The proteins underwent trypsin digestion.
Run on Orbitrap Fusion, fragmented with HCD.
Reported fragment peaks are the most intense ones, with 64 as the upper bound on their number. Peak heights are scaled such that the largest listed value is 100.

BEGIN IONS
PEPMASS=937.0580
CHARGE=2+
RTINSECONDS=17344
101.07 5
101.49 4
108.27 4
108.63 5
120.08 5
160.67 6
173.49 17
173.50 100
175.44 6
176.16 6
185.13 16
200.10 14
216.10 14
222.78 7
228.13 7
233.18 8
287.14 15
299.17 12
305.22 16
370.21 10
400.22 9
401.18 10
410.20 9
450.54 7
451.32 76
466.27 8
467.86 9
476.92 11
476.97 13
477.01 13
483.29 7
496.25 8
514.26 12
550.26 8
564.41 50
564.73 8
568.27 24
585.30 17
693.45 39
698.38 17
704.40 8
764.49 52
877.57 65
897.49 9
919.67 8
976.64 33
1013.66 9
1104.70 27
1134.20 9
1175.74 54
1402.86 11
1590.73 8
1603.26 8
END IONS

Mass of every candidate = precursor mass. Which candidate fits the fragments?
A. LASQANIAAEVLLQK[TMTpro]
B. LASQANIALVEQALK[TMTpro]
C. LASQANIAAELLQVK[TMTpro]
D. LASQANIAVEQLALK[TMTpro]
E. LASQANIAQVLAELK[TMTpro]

LASQANIAQVLAELK[TMTpro], listed as E.

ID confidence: confident, 99%
Peak identities:
101.07	Q immonium
185.13	b2
200.10	int. QA
216.10	int. SQ
228.13	int. NI
287.14	int. ASQ
299.17	int. ANI
305.22	tag ion
370.21	int. ANIA
400.22	b4
401.18	int. SQAN
451.32	y1
564.41	y2
568.27	b6-NH3
585.30	b6
693.45	y3
698.38	b7
764.49	y4
877.57	y5
897.49	b9
976.64	y6
1104.70	y7
1175.74	y8
1402.86	y10